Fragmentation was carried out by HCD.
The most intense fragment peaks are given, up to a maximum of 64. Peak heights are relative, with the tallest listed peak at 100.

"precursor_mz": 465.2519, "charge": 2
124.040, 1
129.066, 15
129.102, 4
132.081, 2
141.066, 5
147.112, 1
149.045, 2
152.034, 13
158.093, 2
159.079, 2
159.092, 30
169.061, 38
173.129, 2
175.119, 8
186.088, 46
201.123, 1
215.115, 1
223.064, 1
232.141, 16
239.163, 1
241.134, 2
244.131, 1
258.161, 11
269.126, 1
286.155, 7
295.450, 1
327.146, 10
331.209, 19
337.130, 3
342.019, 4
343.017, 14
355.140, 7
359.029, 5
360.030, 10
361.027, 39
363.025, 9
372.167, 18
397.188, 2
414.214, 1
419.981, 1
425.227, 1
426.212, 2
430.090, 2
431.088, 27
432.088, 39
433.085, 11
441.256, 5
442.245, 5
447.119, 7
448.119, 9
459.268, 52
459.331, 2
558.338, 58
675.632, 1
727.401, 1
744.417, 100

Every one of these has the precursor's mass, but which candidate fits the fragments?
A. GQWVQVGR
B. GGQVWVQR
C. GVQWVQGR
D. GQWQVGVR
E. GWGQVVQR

A; GQWVQVGR. Matched fragment ions of the b and y series: 8 for A, 1 for B, 3 for C, 6 for D and 1 for E.

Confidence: 0.99
Fragment ions: 175.119 is y1, 232.141 is y2, 331.209 is y3, 459.268 is y4, 558.338 is y5, 744.417 is y6, 186.088 is b2, 372.167 is b3, 215.115 is y2-NH3, 441.256 is y4-H2O, 442.245 is y4-NH3, 169.061 is b2-NH3, 355.140 is b3-NH3, 158.093 is a2, 258.161 is internal WV-CO, 286.155 is internal WV, 414.214 is internal QWV, 159.092 is W immonium